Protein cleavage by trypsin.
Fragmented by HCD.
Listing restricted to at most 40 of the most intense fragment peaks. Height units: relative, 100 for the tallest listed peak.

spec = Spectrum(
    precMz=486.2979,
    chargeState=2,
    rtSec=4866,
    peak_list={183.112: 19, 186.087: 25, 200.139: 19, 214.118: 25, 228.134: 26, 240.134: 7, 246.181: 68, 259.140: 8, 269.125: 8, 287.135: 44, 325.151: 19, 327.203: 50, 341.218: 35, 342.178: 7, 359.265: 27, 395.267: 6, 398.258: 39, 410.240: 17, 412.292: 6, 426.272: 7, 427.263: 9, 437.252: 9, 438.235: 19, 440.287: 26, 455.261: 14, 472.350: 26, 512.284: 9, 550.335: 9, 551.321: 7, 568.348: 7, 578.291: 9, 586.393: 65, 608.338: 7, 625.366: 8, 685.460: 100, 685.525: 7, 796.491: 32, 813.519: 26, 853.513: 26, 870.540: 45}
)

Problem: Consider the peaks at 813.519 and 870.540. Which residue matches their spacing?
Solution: Subtraction gives 57.021, which matches the residue mass of glycine (G) (57.021).

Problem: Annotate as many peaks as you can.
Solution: 186.09 GQ internal, 200.14 QV-CO internal, 214.12 VN internal, 228.13 QV internal, 246.18 y2, 259.14 a3, 269.13 b3-H2O, 287.14 b3, 327.20 VNL internal, 341.22 NLI internal, 342.18 QVN internal, 359.27 y3, 427.26 y8-NH3²⁺, 440.29 VNLI internal, 455.26 QVNL internal, 472.35 y4, 586.39 y5, 685.46 y6, 796.49 y7-NH3, 813.52 y7, 853.51 y8-NH3, 870.54 y8

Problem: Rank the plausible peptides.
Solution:
1. TGQVNLIVK 99%

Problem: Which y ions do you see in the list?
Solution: y2, y3, y4, y5, y6, y7 and y8.